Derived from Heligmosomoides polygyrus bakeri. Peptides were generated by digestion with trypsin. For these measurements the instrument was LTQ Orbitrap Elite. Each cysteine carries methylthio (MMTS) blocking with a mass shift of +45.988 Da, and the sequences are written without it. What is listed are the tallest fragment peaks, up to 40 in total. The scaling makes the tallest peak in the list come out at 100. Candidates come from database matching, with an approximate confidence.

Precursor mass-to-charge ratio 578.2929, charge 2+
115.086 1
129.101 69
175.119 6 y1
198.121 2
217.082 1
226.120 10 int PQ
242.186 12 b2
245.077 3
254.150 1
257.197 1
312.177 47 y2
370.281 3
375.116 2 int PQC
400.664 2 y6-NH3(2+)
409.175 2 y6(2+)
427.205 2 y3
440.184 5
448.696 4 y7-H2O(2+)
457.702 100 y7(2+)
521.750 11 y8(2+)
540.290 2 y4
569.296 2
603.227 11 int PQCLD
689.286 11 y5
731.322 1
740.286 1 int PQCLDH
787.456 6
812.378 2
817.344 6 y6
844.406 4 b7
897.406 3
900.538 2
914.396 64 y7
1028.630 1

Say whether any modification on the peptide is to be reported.
None to report.

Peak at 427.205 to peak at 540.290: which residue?
The gap amounts to 113.085; the matching residue is leucine or isoleucine (L/I) at residue mass 113.084.

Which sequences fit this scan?
LKPQCLDHR (prob. 0.99)

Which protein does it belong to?
ShKT domain-containing protein (HPBE_LOCUS22048, A0A3P8D883), residues 67 to 75.

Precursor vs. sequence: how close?
theoretical_mz=578.2917; error=+2.1 ppm.

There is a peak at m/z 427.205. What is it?
What appears at m/z 427.205 is y3, namely the last 3 residues (DHR), charge 1+.

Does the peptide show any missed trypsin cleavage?
No missed cleavages.